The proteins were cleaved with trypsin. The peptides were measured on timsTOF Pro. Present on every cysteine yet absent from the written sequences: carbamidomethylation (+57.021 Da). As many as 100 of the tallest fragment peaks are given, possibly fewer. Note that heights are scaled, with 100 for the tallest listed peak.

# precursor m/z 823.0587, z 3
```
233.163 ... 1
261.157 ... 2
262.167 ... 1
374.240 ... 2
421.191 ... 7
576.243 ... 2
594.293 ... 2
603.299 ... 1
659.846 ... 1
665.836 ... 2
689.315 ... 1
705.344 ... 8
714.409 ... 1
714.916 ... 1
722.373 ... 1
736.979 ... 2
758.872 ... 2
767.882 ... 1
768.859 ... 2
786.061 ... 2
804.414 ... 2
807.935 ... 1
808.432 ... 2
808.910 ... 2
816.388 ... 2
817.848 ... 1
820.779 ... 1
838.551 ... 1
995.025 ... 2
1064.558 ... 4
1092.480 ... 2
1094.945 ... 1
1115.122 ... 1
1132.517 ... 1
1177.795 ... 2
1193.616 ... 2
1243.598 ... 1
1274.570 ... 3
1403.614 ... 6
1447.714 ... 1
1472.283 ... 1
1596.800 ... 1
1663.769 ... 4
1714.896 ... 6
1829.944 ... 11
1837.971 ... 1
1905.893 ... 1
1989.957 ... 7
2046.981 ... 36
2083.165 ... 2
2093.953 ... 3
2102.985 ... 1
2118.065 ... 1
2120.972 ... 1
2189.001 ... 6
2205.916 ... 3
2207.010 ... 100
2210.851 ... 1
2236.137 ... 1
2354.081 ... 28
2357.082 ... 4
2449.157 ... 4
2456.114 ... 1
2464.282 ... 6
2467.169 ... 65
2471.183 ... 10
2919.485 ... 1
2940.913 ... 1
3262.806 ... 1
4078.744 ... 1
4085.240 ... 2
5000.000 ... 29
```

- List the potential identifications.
  LFCGCDTGLLHEFLVSEDLNK
How sure: very high

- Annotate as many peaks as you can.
  374.24 -> y3, 705.34 -> y6, 804.41 -> y7, 1064.56 -> y9, 1193.62 -> y10, 665.84 -> y11(2+), 722.37 -> y12(2+), 1714.90 -> y15, 1829.94 -> y16, 1989.96 -> y17, 2046.98 -> y18, 2354.08 -> y20, 261.16 -> b2, 421.19 -> b3, 1274.57 -> b11, 1403.61 -> b12, 1663.77 -> b14, 2093.95 -> b18, 2207.01 -> b19, 1596.80 -> y14-NH3, 2189.00 -> b19-H2O, 233.16 -> a2, 2467.17 -> prec

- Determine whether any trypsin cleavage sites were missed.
  Missed cleavages: none.

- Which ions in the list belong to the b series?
  b2, b3, b11, b12, b14, b18 and b19.

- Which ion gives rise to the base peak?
  What appears at m/z 2207.010 is b19, namely the first 19 residues (LFCGCDTGLLHEFLVSEDL), charge 1+.

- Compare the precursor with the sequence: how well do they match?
  The calculated m/z equals 823.0593; accordingly, the error equals -0.7 ppm.